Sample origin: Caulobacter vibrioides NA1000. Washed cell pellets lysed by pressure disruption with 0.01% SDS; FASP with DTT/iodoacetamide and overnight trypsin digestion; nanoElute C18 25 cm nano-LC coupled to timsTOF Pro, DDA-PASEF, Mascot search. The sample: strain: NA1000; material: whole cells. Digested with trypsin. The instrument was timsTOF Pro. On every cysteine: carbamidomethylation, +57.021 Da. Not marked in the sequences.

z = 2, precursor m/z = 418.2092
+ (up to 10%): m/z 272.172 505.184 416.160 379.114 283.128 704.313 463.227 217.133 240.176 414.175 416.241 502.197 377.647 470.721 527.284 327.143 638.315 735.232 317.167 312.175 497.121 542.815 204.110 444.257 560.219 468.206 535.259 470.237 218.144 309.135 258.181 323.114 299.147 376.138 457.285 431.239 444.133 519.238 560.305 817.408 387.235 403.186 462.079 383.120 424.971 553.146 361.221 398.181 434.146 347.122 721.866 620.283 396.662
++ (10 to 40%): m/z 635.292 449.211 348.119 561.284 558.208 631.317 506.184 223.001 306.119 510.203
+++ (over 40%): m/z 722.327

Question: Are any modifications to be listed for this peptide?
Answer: None to report.

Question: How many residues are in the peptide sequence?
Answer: 7 amino acid residues.

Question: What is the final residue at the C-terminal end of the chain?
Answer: Lysine, written K.

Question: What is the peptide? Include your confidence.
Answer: ISWCAAK [95%]

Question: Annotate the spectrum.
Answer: 449.211 y(4); 635.292 y(5); 722.327 y(6); 704.313 y(6)-H2O; 434.146 int(SWC); 505.184 int(SWCA)

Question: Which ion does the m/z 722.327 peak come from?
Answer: That's y(6) at m/z 722.327, in other words the last 6 residues (SWCAAK), charge 1+.

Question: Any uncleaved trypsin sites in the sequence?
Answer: No missed cleavages.

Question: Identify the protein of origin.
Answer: ADP-heptose LPS heptosyltransferase (CCNA_01930, A0A0H3C9G5), residues 36 to 42.